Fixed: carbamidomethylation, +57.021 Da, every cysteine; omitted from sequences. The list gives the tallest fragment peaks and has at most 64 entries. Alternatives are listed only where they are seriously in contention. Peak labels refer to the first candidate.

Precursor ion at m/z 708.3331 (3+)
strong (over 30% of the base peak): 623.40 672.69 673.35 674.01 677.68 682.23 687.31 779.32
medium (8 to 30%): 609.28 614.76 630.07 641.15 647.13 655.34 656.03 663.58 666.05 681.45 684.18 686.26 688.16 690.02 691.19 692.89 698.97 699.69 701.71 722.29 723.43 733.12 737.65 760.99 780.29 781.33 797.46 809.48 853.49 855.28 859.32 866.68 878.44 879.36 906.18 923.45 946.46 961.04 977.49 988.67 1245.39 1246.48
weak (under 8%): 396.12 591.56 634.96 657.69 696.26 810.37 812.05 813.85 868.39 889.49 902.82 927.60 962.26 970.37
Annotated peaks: y(6) 722.29 | y(7) +G 779.32 | y(8) +V 878.44 | y(9) +V 977.49 | y(12)^2 +AYG 634.96 | y(13)^2 +L 691.19 | b(11) 1245.39 | b(11)^2 623.40 | b(12)^2 +V 672.69 | b(15)^2 +GDT 809.48 | b(17)^2 +DI 923.45 | b(3)-H2O 396.12 | b(7) or y(16)^2 855.28 | y(6) iso1 723.43 | y(7) iso1 780.29 | y(8) iso1 879.36 | b(11) iso1 1246.48
Peptide call: YSYPACLAYGVVGDTDIMK (confidence 90%)
Theoretical neutral mass: 2121.9751 Da
Mass error: +1.1 ppm
Share of listed intensity explained: 33%
Bond coverage: 8 of 18
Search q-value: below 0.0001
Precursor neutral mass: 2121.977 Da
Order not fixed by the main ion series: Y1-C6, A8-G10, D14-T15, D16-I17, M18-K19

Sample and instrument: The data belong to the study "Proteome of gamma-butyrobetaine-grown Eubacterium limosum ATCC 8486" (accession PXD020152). Organism of origin: Eubacterium limosum. Sample details: strain: ATCC 8486; genome: CP019962.1; material: cells; treatment: gamma-butyrobetaine as growth substrate; dose: 50 mM; medium: defined anaerobic low salt medium. The peptides result from digestion with trypsin. The experiment used Orbitrap Fusion as its mass spectrometer. Fragment masses are of low resolution, good to about 0.5 m/z.